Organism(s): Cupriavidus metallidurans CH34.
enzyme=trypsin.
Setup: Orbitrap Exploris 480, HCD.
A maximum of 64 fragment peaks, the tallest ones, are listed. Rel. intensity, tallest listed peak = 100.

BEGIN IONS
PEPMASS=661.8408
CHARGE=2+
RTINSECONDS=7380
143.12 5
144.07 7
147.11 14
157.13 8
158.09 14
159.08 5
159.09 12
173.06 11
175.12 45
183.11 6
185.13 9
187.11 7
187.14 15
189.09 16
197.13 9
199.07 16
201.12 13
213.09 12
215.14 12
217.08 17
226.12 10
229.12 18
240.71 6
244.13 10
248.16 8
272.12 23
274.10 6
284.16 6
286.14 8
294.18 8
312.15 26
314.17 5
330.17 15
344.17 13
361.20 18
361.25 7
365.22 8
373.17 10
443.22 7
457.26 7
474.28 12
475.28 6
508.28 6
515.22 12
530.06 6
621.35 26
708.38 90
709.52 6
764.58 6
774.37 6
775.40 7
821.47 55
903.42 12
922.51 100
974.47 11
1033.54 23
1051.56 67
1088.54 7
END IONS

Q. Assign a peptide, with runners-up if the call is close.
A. GDVETLSFLWR
Estimated probability: 99%

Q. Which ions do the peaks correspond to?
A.
y7: 922.51
y5: 708.38
y8: 1051.56
y6: 821.47
y1: 175.12
internal VET-H2O: 312.15
y4: 621.35
y8-H2O: 1033.54
b3: 272.12
y2: 361.20
internal VE: 229.12
internal VET: 330.17
internal TL-CO: 187.14
y1-NH3: 158.09
internal LS: 201.12
y2-NH3: 344.17
y3: 474.28
internal TL: 215.14
imm W: 159.09
b2: 173.06
a3: 244.13
internal TL-H2O: 197.13
y3-NH3: 457.26

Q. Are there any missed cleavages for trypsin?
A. Zero missed sites.

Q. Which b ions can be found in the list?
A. b2 and b3.

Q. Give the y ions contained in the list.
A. y1, y2, y3, y4, y5, y6, y7 and y8.

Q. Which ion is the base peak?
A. The ion observed at m/z 922.51 is y7. It represents the last 7 residues (TLSFLWR), charge 1+.